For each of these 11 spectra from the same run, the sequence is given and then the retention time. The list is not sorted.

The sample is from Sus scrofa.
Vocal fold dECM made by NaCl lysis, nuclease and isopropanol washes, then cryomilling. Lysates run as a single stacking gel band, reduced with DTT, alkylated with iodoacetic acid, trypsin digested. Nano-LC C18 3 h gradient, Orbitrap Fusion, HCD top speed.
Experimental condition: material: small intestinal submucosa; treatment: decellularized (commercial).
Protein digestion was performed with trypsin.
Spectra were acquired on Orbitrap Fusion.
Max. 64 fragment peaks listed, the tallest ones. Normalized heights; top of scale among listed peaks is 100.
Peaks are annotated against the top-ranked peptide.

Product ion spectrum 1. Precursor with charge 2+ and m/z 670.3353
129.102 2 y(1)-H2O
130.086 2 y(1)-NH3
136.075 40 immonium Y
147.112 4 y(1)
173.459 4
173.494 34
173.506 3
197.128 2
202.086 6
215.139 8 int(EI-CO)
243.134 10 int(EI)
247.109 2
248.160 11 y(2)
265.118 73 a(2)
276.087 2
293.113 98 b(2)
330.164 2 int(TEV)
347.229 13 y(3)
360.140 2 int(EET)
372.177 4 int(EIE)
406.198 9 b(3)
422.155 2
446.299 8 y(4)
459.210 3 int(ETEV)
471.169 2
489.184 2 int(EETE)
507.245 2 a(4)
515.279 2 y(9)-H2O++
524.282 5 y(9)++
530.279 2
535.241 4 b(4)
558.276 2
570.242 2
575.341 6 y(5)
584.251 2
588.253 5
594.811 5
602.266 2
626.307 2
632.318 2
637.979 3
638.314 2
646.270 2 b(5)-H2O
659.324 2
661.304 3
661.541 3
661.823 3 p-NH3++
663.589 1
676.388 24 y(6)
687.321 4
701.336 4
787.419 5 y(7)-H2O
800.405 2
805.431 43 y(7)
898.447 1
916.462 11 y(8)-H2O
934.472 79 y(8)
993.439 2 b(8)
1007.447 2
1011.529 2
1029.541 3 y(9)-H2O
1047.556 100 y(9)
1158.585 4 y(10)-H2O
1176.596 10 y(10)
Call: YEIEETEVVTK (confidence 0.99)
tR = 45.3 min

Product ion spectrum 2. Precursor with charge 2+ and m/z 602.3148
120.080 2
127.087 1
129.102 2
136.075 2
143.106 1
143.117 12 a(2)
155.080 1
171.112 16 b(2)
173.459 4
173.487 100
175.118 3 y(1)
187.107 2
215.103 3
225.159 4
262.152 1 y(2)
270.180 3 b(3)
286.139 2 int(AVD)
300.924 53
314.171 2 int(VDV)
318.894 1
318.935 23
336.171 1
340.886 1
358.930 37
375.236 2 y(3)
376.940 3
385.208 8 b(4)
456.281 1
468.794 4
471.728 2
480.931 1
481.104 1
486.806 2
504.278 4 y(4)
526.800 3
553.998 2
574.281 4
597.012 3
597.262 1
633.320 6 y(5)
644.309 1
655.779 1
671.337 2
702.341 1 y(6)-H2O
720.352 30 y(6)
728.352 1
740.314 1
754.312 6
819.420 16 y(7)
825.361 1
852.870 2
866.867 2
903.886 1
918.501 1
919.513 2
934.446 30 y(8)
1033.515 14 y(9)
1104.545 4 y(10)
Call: VAVDVSEELSR (confidence 0.99)
tR = 48.8 min

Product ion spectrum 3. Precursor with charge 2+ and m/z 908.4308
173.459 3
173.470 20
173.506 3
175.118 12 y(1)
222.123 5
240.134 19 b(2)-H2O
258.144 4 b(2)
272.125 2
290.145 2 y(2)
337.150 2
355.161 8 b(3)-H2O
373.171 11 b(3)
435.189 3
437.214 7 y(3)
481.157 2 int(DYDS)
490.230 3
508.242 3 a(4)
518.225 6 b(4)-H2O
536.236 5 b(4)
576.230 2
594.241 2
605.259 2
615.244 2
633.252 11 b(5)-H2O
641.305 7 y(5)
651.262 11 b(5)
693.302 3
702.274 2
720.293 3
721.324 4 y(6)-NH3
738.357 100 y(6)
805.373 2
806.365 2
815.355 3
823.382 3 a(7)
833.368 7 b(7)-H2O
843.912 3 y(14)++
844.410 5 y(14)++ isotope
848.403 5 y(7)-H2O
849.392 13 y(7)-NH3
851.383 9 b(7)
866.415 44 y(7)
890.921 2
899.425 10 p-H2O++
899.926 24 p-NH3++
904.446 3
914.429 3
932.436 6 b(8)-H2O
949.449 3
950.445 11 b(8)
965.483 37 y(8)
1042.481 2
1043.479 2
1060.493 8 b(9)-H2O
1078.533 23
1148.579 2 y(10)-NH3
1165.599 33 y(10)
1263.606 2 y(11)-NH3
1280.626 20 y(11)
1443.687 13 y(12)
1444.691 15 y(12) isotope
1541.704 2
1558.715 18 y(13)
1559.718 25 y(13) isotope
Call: EKDYDSLVQPGFFDR (confidence 0.99)
tR = 78.4 min

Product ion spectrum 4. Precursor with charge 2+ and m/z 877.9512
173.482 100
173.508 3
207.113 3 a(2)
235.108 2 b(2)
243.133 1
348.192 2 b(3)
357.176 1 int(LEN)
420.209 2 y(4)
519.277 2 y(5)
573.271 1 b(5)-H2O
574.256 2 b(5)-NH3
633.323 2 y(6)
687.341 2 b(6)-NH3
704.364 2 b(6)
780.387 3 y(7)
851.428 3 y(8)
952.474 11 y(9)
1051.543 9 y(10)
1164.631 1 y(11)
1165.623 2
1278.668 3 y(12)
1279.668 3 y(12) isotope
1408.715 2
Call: SFLENLVTAFNVGSEK (confidence 0.99)
tR = 134.1 min

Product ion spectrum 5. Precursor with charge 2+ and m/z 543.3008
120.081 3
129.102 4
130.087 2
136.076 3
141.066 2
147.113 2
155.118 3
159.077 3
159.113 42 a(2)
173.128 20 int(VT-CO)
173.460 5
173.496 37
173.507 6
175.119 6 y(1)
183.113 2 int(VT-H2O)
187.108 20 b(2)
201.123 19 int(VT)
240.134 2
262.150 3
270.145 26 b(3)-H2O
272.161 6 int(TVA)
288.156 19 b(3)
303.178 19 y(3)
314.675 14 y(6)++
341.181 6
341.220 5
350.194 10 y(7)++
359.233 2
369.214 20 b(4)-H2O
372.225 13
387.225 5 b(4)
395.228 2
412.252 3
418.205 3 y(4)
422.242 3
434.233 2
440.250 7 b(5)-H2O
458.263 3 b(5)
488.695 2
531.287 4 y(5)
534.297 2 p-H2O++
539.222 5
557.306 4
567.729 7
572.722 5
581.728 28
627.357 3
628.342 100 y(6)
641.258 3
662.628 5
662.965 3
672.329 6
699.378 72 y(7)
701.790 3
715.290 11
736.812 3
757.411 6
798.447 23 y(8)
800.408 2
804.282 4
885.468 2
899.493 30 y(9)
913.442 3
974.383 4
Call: SVTVAPLDAGR (confidence 0.99)
tR = 39.2 min

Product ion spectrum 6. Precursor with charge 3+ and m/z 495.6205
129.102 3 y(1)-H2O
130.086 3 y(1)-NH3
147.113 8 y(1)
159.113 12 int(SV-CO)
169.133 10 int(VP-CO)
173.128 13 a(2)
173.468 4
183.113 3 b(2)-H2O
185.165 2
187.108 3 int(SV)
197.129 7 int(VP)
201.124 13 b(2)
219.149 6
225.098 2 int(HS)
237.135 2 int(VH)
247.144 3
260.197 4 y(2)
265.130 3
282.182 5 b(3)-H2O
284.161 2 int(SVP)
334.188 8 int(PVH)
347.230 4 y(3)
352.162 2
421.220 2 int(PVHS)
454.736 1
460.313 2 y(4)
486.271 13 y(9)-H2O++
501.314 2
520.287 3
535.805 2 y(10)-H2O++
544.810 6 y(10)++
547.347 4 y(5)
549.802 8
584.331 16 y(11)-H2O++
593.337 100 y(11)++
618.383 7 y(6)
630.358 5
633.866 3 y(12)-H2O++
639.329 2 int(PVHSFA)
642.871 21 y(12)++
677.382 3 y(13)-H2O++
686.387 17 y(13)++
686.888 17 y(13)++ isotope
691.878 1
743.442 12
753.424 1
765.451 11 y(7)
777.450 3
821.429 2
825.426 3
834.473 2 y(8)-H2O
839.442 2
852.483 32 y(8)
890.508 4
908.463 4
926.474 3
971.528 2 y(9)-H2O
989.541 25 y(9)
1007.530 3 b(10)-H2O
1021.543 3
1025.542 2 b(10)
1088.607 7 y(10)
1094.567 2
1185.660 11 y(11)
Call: ISVPVHSFASLSIK (confidence 0.99)
Further peaks fit a co-eluting peptide: VFLENVIR, 2+, precursor 495.29. Ions: 247.144 = b(2), 501.314 = y(4), 630.358 = y(5), 743.442 = y(6), 890.508 = y(7)
tR = 73.4 min

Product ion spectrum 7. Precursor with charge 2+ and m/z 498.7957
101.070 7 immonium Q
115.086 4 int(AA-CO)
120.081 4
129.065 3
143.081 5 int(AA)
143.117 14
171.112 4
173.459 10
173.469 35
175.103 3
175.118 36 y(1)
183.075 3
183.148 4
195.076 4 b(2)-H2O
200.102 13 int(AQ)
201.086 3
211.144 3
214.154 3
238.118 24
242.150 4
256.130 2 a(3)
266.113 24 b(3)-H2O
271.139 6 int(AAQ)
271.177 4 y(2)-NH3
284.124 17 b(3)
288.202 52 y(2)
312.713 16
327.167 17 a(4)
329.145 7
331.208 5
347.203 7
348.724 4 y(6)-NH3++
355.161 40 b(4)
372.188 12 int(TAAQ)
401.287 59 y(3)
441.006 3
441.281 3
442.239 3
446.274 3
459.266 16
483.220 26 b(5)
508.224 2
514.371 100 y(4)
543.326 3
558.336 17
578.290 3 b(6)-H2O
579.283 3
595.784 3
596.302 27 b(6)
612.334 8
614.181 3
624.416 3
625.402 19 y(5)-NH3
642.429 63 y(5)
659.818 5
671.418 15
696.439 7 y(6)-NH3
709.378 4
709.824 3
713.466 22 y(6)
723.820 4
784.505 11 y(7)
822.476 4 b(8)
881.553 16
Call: [Gln->pyro-Glu]-QTAAQLILR (confidence 0.99)
Further peaks fit a co-eluting peptide: AVAEQIPLLVQGVR, 3+, precursor 498.30. Ions: 171.112 = b(2), 242.150 = b(3), 331.208 = y(3), 459.266 = y(4), 558.336 = y(5), 612.334 = b(6), 671.418 = y(6), 881.553 = y(8)
tR = 88.0 min

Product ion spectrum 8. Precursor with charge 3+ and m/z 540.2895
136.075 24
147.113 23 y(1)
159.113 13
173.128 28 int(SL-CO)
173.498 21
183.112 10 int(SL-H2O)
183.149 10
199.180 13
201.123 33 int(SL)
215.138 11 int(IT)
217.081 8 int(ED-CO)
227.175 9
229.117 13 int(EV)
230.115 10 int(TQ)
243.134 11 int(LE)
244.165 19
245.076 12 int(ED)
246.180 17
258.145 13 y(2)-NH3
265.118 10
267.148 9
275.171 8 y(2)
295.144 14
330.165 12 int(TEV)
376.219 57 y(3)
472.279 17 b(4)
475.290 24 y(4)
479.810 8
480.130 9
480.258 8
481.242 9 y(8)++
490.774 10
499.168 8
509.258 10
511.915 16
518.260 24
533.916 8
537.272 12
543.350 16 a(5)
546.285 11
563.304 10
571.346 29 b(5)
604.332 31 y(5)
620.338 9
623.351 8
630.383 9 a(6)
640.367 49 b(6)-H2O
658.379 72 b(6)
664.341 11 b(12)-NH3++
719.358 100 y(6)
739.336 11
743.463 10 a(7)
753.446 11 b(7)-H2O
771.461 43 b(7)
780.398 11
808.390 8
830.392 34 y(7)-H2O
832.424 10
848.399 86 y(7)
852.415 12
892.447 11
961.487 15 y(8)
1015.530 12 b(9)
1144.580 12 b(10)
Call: KITEVSLEDEVTQK (confidence 0.99)
tR = 45.5 min

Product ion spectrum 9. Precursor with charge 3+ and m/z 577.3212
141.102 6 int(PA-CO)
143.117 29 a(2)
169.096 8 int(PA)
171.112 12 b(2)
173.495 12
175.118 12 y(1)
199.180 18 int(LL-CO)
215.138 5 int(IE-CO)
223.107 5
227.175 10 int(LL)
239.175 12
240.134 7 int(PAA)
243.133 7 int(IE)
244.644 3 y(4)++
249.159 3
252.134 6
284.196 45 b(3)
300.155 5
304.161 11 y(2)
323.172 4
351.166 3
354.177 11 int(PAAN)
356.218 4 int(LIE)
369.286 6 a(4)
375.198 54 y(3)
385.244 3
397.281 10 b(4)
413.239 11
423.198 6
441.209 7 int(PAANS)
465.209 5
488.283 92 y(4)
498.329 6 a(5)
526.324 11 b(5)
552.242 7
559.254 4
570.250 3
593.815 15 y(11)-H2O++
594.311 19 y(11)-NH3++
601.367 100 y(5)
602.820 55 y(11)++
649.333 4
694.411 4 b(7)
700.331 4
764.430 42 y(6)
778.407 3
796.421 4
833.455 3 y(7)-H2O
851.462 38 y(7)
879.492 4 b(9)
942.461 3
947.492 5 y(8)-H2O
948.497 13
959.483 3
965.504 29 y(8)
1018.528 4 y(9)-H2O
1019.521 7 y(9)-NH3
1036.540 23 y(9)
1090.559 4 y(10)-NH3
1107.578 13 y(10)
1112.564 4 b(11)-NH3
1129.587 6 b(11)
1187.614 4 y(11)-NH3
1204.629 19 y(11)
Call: GLLIEPAANSYLLAER (confidence 0.99)
tR = 97.5 min

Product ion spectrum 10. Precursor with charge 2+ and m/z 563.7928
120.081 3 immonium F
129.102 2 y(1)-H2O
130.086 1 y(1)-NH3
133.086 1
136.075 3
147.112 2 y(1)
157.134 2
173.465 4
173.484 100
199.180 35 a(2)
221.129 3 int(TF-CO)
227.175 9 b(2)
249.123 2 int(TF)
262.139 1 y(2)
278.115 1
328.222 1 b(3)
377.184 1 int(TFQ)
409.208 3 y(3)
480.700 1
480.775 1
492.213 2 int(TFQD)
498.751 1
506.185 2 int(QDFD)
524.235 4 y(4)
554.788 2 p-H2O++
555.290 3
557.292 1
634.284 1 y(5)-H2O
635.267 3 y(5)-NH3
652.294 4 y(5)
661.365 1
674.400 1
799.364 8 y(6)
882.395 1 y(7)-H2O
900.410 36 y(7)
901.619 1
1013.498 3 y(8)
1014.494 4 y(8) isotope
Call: IITFQDFDK (confidence 0.99)
tR = 76.9 min

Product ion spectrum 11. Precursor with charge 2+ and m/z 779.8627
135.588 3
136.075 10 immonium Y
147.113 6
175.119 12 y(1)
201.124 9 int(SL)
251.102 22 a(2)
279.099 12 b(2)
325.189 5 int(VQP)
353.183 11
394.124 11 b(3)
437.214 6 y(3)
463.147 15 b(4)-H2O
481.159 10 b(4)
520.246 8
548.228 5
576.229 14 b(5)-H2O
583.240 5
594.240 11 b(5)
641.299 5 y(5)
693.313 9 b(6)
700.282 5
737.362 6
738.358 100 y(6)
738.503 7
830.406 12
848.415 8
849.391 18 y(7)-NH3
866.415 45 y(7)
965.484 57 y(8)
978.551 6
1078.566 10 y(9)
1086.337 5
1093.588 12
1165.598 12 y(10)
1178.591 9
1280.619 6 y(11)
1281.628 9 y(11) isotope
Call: DYDSLVQPGFFDR (confidence 0.99)
tR = 101.3 min